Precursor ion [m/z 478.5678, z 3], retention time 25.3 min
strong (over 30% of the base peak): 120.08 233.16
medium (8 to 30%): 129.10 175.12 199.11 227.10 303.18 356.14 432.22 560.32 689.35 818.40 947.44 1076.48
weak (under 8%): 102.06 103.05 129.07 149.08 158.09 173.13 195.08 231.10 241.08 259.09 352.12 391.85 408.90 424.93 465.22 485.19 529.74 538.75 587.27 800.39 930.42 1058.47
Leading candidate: FLPEEEEKEQR [0.99]
Modified residues: none
Formula: C62H96N16O23
Theoretical neutral mass: 1432.6834 Da
Bonds covered: 9 of 10
Protein's organism: Homo sapiens
Precursor neutral mass: 1432.682 Da
Residues the ladder does not order: F1-L2
Matched peaks: y1 175.12, y2 303.18, y3 432.22, y4 560.32, y5 689.35, y6 818.40, y7 947.44, y8 1076.48, y8++ 538.75, y9++ 587.27, y9+++ 391.85, y1-NH3 158.09, y6-H2O 800.39, y7-NH3 930.42, y7-H2O++ 465.22, y8-H2O 1058.47, y8-H2O++ 529.74, a2 233.16, PE-CO internal 199.11, PE internal 227.10, EE-CO internal 231.10, EE-H2O internal 241.08, EE internal 259.09, PEE internal 356.14, Imm-E 102.06, Imm-F 120.08

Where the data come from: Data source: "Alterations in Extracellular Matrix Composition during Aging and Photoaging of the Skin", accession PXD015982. Sample from Homo sapiens. The peptides result from digestion with trypsin. The instrument was LTQ Orbitrap Velos.